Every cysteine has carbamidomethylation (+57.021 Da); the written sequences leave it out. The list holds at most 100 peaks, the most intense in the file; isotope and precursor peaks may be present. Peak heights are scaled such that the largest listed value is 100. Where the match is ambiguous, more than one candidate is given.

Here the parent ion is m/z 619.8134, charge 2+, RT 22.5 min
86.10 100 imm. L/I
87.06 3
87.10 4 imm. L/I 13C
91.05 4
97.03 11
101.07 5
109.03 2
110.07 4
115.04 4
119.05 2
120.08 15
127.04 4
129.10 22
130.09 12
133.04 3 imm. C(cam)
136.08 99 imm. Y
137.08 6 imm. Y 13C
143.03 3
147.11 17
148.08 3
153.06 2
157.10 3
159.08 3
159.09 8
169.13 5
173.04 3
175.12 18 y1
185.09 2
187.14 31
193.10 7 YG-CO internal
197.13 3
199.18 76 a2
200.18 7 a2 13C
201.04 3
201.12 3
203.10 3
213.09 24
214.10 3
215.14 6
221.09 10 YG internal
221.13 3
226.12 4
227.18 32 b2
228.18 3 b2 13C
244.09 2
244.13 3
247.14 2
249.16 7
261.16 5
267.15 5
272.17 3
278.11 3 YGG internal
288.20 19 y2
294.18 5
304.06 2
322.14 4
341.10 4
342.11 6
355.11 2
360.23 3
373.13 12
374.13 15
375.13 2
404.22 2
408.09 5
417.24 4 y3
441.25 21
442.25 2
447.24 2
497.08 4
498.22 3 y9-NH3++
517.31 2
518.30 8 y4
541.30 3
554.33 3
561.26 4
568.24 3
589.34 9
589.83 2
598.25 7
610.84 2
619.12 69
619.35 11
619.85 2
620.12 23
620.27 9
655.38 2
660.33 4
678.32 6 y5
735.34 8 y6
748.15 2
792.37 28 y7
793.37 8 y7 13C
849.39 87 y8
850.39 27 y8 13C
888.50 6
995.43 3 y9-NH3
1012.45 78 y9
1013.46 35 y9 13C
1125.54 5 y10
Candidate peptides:
1. LLYGGGCTEIR | near certain, 99%
Mods: only the fixed ones
Molecular formula: C53H87N15O17S
Precursor error: -0.2 ppm
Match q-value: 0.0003
Residues the ladder does not order: none

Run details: organism=Plasmodium falciparum 3D7. The sample: material: parasite lysate (asexual erythrocytic stages); genotype: GFP-expressing control; treatment: GFP-Trap immunoprecipitation; time: asynchronous culture; medium: RPMI 1640-albumax with human erythrocytes; extract: GFP-Trap eluate, in-gel tryptic digest. For digestion, trypsin was used. Mass spectrometer: Q Exactive HF. Fragmentation method: HCD.